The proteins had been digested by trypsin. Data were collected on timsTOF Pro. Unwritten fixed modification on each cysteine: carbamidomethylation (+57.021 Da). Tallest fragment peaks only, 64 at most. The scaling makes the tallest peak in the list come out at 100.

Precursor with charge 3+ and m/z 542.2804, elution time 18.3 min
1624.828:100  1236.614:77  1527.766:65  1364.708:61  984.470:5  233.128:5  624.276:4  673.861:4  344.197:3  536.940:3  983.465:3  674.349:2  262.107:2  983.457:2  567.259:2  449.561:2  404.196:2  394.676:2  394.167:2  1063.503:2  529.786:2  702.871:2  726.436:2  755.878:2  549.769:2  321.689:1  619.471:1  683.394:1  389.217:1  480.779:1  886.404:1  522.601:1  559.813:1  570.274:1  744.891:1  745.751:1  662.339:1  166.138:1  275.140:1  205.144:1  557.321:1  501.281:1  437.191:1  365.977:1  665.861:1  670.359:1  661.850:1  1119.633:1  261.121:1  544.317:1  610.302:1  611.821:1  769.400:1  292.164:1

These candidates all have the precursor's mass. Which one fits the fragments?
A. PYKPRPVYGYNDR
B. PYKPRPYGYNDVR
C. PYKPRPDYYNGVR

It is A, PYKPRPVYGYNDR. Matched b and y ions per candidate: 15 for A, 9 for B and 9 for C.

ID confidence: firm, 99%
Fragment ions:
- a2, 233.128
- b2, 261.121
- internal YK, 292.164
- b5++, 321.689
- b3, 389.217
- y6++, 394.167
- y3, 404.196
- b8++, 501.281
- b9++, 529.786
- y4, 567.259
- y9++, 570.274
- y10-NH3++, 610.302
- y5, 624.276
- y11-H2O++, 673.861
- y11-NH3++, 674.349
- y12-NH3++, 755.878
- y7, 886.404
- y8, 983.457
- y10, 1236.614
- y11, 1364.708
- y12, 1527.766
- p, 1624.828